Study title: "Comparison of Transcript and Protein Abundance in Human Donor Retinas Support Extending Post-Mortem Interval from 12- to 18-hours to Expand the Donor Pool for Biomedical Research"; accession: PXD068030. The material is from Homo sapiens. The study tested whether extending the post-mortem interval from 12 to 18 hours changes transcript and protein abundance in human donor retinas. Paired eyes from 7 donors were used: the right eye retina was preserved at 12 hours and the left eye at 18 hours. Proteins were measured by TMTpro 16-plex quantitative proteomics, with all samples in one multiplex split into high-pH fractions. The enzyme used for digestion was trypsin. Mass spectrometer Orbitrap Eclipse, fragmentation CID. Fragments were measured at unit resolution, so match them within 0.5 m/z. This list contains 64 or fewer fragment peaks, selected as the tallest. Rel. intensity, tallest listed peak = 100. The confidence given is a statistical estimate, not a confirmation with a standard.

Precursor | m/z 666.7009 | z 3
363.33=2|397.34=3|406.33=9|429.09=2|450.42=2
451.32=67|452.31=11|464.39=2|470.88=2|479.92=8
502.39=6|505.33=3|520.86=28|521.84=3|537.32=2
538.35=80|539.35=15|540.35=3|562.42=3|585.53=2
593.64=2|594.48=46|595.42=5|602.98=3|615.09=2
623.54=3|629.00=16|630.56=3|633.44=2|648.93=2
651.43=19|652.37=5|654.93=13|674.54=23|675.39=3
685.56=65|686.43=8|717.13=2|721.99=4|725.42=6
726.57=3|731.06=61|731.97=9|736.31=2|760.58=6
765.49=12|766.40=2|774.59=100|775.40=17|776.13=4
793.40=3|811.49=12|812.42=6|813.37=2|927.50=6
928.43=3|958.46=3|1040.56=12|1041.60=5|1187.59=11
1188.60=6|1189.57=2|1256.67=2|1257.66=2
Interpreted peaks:
451.32 y1
538.35 y2
651.43 y3
811.49 y4
406.33 y4²⁺
958.46 y5
479.92 y5²⁺
505.33 b2
562.42 b3
725.42 b4
927.50 b6
464.39 b6²⁺
1040.56 b7
520.86 b7²⁺
1187.59 b8
594.48 b8²⁺
674.54 b9²⁺
731.06 b10²⁺
774.59 b11²⁺
633.44 y3-H2O
793.40 y4-H2O
1256.67 y8-NH3
721.99 b10-H2O²⁺
765.49 b11-H2O²⁺
452.31 y1 iso1
539.35 y2 iso1
652.37 y3 iso1
726.57 b4 iso1
928.43 b6 iso1
1041.60 b7 iso1
1188.60 b8 iso1
1257.66 y8-NH3 iso1
Possible sequences:
#1 [TMTpro]-SIGYSDLFC[Carbamidomethyl]LSK[TMTpro] - toss-up, 50%
#2 [TMTpro]-SLGYSDLFC[Carbamidomethyl]LSK[TMTpro] - toss-up, 50%
These differ only by I and L, which have the same mass.
Measured neutral mass: 1997.081 Da